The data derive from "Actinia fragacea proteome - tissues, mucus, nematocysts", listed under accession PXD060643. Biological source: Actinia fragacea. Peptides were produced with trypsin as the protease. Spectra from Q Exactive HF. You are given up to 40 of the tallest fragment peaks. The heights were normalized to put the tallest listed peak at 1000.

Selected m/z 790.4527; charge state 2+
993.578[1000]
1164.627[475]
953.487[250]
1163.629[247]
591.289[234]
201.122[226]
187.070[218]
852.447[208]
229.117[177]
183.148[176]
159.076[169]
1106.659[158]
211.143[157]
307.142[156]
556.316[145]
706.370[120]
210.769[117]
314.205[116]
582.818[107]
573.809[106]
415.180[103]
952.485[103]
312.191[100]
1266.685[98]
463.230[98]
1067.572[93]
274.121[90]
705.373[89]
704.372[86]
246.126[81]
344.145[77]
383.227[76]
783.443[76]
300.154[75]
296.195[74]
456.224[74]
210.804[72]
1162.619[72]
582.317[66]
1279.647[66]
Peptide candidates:
1) SLIC(cam)LPLNLPGVQR (confidence 90%)
Elemental formula: C70H122N20O19S
Error: -0.5 ppm
Intensity explained: 32%
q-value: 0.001
Protein match: Probable acyl-CoA dehydrogenase 6 (LOC116301830, A0A6P8IJ55)
Order not fixed by the main ion series: S1-L2, P6-L7, N8-L9, P10-R14
Ion assignments: 556.316 y5, 783.443 y7, 993.578 y9, 1106.659 y10, 1266.685 y11, 201.122 b2, 314.205 b3, 296.195 b3-H2O, 456.224 b4-H2O